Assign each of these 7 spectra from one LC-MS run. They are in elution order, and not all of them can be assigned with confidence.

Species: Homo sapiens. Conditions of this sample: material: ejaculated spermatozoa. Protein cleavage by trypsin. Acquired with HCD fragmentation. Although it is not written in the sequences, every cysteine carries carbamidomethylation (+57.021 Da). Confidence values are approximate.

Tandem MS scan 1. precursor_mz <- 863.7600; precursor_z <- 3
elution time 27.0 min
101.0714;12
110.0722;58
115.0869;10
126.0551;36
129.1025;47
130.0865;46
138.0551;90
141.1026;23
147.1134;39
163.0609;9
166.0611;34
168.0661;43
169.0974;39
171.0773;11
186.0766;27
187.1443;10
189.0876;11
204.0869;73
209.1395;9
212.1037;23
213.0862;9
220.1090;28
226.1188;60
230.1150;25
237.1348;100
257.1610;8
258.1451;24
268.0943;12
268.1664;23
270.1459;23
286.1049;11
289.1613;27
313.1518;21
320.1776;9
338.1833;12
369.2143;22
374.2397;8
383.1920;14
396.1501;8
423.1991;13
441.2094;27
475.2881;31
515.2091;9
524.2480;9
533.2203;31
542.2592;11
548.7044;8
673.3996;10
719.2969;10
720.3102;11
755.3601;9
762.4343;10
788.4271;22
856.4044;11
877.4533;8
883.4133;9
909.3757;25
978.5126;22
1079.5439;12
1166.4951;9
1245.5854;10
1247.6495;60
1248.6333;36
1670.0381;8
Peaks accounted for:
y12 1247.65
y1-H2O 129.10
y1-NH3 130.09
y1 147.11
b5 533.22
y4 475.29
int(PQSQ) 441.21
y2-NH3 258.15
int(PAV) 268.17
int(TPA) 270.15
y9 978.51
int(TPAV) 369.21
int(PQS) 313.15
immonium Q 101.07
b3-H2O 286.10
y7 762.43
b5-H2O 515.21
b9-H2O 883.41
y2-H2O 257.16
y3 374.24
y8 877.45
Peptide: DSTQTPAVTPQSQPATTDSTVTVQK via the M+1 peak
Est. probability: 85%
Alternatives: another sequence or form (confidence 15%)
Elemental formula: C107H178N30O44
Share of listed intensity explained: 33%

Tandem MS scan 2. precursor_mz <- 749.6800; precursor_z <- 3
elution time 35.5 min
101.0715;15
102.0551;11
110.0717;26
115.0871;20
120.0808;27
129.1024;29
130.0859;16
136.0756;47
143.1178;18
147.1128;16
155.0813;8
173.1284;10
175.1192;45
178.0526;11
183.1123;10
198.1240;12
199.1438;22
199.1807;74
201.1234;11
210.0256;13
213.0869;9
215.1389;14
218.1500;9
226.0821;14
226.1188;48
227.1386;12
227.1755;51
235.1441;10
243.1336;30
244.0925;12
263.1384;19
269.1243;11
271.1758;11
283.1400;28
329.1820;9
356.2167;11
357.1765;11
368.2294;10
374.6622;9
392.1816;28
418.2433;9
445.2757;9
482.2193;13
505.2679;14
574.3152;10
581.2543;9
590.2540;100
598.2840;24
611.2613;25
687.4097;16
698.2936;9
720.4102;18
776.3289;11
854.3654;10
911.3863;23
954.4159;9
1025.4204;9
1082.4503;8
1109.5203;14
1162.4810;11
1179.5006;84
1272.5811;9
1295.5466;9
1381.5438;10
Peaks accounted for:
y9²⁺ 590.25
y9 1179.50
a2 199.18
b2 227.18
int(PQ) 226.12
immonium Y 136.08
y1 175.12
int(LE) 243.13
int(PQG) 283.14
immonium F 120.08
immonium H 110.07
y4 611.26
int(PQGLSD) 598.28
y6 911.39
immonium Q 101.07
int(LE-CO) 215.14
int(EN-H2O) 226.08
y3 482.22
int(PQ-CO) 198.12
int(EN) 244.09
int(PGN) 269.12
b3 356.22
int(LEN) 357.18
int(LS) 201.12
immonium E 102.06
y9-NH3 1162.48
y13²⁺ 776.33
y11 1381.54
int(LS-H2O) 183.11
int(LS-CO) 173.13
y5²⁺ 374.66
int(PGNYHE) 698.29
y9-H2O²⁺ 581.25
int(DP) 213.09
y7 1025.42
y8 1082.45
int(PG) 155.08
Peptide: ILENPQGLSDPGNYHEFCR via the M+1 peak
Est. probability: 65%
Alternatives: ILEN(deam)PQGLSDPGNYHEFCR (confidence 15%); ILENPQ(deam)GLSDPGNYHEFCR (confidence 10%)

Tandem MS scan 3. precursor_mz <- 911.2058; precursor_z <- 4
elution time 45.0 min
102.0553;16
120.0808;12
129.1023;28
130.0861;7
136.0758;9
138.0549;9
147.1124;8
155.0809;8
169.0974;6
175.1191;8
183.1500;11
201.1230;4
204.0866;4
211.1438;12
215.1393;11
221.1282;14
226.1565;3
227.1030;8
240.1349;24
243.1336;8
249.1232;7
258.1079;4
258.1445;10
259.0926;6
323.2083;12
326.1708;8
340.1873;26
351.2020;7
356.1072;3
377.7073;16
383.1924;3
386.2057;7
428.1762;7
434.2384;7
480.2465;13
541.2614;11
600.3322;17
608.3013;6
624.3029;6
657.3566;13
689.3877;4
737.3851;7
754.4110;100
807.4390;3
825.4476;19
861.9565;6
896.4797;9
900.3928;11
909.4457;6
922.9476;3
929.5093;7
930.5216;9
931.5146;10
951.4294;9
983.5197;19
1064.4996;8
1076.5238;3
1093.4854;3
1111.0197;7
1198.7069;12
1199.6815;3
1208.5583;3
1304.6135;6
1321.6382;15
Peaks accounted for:
y7 754.41
y1-H2O 129.10
int(ELP) 340.19
b2-H2O 240.13
y8 825.45
y10 983.52
y5 600.33
y7²⁺ 377.71
a1 102.06
b11 1321.64
int(TF-CO) 221.13
y6 657.36
int(PGPVE) 480.25
int(LP) 211.14
immonium F 120.08
int(LP-CO) 183.15
int(LT) 215.14
int(PESNL) 541.26
b2 258.14
y9 896.48
immonium Y 136.08
int(PVE) 326.17
y1 147.11
int(PE) 227.10
int(PG) 155.08
int(EL) 243.13
int(TF) 249.12
b19²⁺ 1111.02
y1-NH3 130.09
int(PGPV) 351.20
int(PESN) 428.18
y3-H2O 386.21
y7-NH3 737.39
int(PGPVEQ) 608.30
b11-NH3 1304.61
int(EE) 259.09
b3-H2O²⁺ 169.10
int(QE) 258.11
y8-H2O 807.44
int(GPVE) 383.19
b10 1208.56
int(KP) 226.16
b16-NH3²⁺ 922.95
Peptide: EKPGTFYQQELPESNLTEEPLEVSAAPGPVEQK
Est. probability: 90%
Elemental formula: C161H249N39O57
Share of listed intensity explained: 79%

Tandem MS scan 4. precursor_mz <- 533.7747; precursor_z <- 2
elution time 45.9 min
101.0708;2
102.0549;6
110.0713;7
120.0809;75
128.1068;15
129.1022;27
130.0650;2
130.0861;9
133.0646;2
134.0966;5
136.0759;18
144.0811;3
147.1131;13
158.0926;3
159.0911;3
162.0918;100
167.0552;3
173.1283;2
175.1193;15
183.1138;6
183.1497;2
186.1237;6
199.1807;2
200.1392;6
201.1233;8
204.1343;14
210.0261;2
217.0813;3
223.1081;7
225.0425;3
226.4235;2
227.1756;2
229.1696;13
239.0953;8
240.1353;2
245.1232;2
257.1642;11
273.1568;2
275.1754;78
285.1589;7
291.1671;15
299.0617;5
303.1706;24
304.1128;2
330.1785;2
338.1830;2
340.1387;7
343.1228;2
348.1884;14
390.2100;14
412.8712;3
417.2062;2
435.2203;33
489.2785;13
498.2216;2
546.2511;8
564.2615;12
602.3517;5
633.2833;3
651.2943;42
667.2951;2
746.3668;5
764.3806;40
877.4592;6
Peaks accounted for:
a1 162.09
a2 275.18
immonium F 120.08
y7 651.29
y8 764.38
y5 435.22
y1-H2O 129.10
b2 303.17
y3 291.17
y4 348.19
y2 204.13
y1 147.11
y6 564.26
y1-NH3 130.09
y6-H2O 546.25
int(LS) 201.12
b2-H2O 285.16
y2-H2O 186.12
immonium E 102.05
int(LS-H2O) 183.11
y9 877.46
y8-H2O 746.37
y7-H2O 633.28
int(SE) 217.08
int(LS-CO) 173.13
int(LL-CO) 199.18
y5-H2O 417.21
y4-H2O 330.18
int(LL) 227.18
y3-H2O 273.16
int(SES) 304.11
Peptide: (ac)-FLLSESGSGK
Est. probability: 99%
Elemental formula: C47H75N11O17
Share of listed intensity explained: 74%

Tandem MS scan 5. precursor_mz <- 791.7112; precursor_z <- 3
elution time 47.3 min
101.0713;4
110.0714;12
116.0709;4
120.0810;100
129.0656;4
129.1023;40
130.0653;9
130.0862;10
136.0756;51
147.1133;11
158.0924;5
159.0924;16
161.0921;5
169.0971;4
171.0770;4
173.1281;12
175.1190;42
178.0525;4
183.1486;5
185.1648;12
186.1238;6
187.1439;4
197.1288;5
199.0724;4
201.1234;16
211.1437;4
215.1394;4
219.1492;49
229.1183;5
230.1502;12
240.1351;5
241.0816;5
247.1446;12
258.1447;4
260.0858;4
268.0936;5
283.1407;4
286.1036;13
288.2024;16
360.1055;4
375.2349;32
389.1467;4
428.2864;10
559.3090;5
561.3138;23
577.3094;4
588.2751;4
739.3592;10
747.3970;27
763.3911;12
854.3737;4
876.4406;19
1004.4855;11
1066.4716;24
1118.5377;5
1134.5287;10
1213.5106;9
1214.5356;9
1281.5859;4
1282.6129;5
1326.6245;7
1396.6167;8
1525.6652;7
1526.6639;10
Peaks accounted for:
immonium F 120.08
immonium Y 136.08
a2 219.15
y1 175.12
y3 375.23
y5 747.40
y4 561.31
y6 876.44
immonium W 159.09
y2 288.20
int(SI) 201.12
b2 247.14
int(TK) 230.15
int(SI-CO) 173.13
y7 1004.49
y11 isotope 1526.66
y10 1396.62
y11 1525.67
int(KE-H2O) 240.14
int(IT-H2O) 197.13
y8 1118.54
y1-NH3 158.09
int(IT-CO) 187.14
int(IT) 215.14
immonium Q 101.07
int(DGS) 260.09
y9 1281.59
int(KE) 258.14
Peptide: VFDGSITKEN(deam)YNQEWWSLR
Est. probability: 98%
Elemental formula: C108H153N27O34
Share of listed intensity explained: 63%

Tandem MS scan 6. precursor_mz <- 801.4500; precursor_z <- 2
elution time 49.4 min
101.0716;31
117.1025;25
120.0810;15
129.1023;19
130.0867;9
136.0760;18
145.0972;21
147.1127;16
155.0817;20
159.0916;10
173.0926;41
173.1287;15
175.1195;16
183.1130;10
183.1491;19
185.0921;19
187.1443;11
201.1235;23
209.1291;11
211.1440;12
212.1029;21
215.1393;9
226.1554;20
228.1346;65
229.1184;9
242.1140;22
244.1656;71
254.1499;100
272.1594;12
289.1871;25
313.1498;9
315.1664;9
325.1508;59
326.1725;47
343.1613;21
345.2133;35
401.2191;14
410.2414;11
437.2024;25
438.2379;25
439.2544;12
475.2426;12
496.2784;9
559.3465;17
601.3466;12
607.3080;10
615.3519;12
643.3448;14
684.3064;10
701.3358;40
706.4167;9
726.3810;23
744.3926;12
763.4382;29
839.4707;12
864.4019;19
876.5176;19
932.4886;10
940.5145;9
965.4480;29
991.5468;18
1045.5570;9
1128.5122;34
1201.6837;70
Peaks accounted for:
b3-H2O 254.15
y2 244.17
y11 1201.68
int(PLD) 326.17
b2 173.09
y3 345.21
immonium Q 101.07
y7 763.44
a2 145.10
y2-H2O 226.16
b2-H2O 155.08
y1-H2O 129.10
y8 876.52
y9 991.55
y5 559.35
y1 147.11
immonium F 120.08
int(PLDLGF) 643.34
int(PLDL) 439.25
y11²⁺ 601.35
b3 272.16
y6 706.42
y9²⁺ 496.28
y1-NH3 130.09
Peptide: ATVQPLDLGFTITPK via the M+1 peak
Est. probability: 85%
Alternatives: another sequence or form (confidence 15%)
Elemental formula: C74H121N17O22
Share of listed intensity explained: 47%

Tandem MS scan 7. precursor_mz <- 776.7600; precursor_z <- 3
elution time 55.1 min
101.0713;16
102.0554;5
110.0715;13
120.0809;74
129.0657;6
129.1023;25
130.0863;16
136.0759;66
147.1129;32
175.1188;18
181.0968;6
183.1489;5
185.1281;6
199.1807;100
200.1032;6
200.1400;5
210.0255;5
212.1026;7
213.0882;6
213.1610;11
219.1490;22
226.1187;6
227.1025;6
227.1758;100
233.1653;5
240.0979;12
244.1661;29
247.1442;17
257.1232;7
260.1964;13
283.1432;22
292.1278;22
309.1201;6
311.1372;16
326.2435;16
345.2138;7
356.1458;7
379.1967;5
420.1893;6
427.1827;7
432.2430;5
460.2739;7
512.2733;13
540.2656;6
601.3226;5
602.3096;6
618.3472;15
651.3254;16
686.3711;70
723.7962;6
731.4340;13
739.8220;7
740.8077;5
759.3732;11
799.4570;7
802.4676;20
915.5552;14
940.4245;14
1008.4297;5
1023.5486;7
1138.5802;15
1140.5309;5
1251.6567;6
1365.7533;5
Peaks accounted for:
a2 199.18
b2 227.18
immonium F 120.08
y6 686.37
immonium Y 136.08
y1 147.11
y1-H2O 129.10
int(VF-CO) 219.15
int(YQ) 292.13
int(FY-CO) 283.14
int(VF) 247.14
b3 326.24
int(FY) 311.14
immonium Q 101.07
y1-NH3 130.09
y10 1138.58
immonium H 110.07
y9²⁺ 512.27
y2 260.20
int(LV) 213.16
y4 460.27
y7 799.46
int(PEE) 356.15
int(PEEA) 427.18
y9 1023.55
int(QQ) 257.12
y11 1251.66
int(PE) 227.10
int(PEEAL) 540.27
int(YQQ) 420.19
int(AL) 185.13
int(QA) 200.10
immonium E 102.06
Peptide: LLVFYQQALLDSHLPEEALK via the M+1 peak
Est. probability: 90%
Elemental formula: C109H171N25O31
Share of listed intensity explained: 73%